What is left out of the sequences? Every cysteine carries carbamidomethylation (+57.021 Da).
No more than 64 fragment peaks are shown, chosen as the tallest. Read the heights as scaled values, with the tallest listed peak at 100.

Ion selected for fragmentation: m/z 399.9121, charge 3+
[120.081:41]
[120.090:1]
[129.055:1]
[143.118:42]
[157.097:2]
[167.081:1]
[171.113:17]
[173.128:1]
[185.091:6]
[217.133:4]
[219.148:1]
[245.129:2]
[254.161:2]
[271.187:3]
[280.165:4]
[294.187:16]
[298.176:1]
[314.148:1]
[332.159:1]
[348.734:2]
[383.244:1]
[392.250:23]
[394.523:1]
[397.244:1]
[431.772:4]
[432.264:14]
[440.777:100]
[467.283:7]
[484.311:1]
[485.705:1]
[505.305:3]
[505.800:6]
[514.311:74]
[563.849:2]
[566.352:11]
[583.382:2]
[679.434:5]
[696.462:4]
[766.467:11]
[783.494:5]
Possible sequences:
* GLFPRVKPQR (confidence 0.55)
Observed mass: 1196.714 Da
Fragment matches:
y6	783.494
y6^2	392.250
y7^2 +P	440.777
y7^3	294.187
y8^2 +F	514.311
b2 +GL	171.113
y6-NH3	766.467
y7-NH3^2	432.264
y8-NH3^2	505.800
a2	143.118
internal FP-CO	217.133
internal FP	245.129
internal PR	254.161
immonium F	120.081

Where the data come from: The sample originates from Homo sapiens. Sample conditions: extract: immunoprecipitation of PFN1; genotype: wild-type PFN1. The proteins underwent trypsin digestion. Run on Q Exactive, fragmented with HCD.